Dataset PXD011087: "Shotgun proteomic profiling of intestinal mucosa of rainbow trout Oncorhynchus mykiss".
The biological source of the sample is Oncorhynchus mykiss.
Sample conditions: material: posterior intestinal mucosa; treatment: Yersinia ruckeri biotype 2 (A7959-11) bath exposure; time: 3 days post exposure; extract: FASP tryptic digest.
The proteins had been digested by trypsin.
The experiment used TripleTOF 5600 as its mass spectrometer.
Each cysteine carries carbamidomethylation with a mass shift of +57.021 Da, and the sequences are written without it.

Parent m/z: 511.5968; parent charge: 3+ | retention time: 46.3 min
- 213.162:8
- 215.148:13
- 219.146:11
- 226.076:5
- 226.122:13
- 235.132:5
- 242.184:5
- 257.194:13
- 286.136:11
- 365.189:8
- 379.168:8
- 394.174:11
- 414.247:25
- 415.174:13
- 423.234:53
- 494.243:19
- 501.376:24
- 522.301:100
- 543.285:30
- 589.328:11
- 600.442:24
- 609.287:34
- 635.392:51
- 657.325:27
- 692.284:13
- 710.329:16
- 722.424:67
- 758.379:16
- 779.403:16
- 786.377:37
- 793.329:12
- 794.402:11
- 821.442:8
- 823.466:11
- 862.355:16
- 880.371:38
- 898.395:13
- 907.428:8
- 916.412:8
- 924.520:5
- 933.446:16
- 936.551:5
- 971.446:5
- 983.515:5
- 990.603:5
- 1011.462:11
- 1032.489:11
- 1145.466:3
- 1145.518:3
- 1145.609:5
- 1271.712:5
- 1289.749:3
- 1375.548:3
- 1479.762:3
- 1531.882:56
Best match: HLNEDTTSLVFTR
ID confidence: high, 99%
Modified residues: none
Calculated mass: 1531.7631 Da
Error: +3.6 ppm
Share of listed intensity explained: 39%
Order not shown by the fragments: H1-N3, F11-R13
Peak identities: 365.19 [b3], 423.23 [y3], 494.24 [b4], 522.30 [y4], 635.39 [y5], 722.42 [y6], 823.47 [y7], 880.37 [b8-H2O], 898.40 [b8], 924.52 [y8], 1011.46 [b9]